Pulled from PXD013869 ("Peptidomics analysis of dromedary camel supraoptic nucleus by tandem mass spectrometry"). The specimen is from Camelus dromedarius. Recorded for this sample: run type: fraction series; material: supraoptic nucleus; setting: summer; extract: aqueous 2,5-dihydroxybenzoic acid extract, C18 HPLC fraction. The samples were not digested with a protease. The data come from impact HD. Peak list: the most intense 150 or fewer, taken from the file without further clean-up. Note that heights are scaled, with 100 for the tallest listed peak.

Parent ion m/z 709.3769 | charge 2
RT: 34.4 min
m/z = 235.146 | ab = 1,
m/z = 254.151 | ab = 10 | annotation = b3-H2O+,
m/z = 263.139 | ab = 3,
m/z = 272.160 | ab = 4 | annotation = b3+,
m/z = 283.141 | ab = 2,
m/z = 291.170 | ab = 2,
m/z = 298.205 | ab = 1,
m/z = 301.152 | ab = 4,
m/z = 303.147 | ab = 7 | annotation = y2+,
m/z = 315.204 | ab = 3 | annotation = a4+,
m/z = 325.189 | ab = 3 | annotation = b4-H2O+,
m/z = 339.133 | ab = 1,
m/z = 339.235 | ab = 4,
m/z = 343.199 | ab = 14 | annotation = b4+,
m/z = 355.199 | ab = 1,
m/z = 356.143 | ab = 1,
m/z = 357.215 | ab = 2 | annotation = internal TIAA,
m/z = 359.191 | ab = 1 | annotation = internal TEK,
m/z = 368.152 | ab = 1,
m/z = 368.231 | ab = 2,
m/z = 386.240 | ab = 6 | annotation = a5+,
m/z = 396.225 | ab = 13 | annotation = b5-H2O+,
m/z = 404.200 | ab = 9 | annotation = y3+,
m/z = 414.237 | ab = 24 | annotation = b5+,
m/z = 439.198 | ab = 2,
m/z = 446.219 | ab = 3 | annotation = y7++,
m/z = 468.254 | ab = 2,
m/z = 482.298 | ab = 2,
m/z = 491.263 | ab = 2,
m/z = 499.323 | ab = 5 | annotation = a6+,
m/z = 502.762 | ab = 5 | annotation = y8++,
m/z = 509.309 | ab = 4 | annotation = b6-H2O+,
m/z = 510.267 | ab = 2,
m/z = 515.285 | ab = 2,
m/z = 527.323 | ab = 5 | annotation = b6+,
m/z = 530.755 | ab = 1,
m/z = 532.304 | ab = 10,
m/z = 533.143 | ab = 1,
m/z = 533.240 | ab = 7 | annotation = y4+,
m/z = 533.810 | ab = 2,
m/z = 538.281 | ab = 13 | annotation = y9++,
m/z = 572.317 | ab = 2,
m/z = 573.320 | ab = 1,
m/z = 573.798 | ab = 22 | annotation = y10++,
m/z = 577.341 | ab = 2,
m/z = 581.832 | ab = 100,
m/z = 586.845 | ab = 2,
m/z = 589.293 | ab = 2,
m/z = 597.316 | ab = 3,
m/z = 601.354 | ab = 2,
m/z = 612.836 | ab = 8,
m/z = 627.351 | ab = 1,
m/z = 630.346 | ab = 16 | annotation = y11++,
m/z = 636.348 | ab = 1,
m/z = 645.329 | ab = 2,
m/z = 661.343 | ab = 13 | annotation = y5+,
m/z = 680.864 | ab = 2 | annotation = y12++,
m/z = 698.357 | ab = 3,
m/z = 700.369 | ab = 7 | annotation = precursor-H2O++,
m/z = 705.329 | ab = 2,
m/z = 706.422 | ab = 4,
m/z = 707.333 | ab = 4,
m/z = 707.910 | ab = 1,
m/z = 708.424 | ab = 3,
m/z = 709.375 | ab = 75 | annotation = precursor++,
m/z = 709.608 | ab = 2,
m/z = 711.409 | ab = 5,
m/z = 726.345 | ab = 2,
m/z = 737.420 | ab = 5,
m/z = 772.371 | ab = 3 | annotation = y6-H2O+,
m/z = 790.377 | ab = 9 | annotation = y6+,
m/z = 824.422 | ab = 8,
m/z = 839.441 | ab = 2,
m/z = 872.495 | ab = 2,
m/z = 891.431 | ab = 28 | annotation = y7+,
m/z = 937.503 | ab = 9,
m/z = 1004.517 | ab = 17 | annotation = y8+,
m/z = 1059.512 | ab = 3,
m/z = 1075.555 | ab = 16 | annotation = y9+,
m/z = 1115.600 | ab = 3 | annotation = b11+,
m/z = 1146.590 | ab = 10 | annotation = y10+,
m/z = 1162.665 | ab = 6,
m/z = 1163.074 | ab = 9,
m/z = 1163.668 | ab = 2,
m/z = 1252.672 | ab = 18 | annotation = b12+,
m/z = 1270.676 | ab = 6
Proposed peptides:
#1 GTIAAITEKETHF [99%]
PTMs: none
Theoretical neutral mass: 1416.7249 Da
Explained intensity: 60%
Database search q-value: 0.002
Protein match: Sodium-and chloride-dependent GABA transporter 3 (Cadr_000020681, A0A5N4D029)
Neutral mass: 1416.739 Da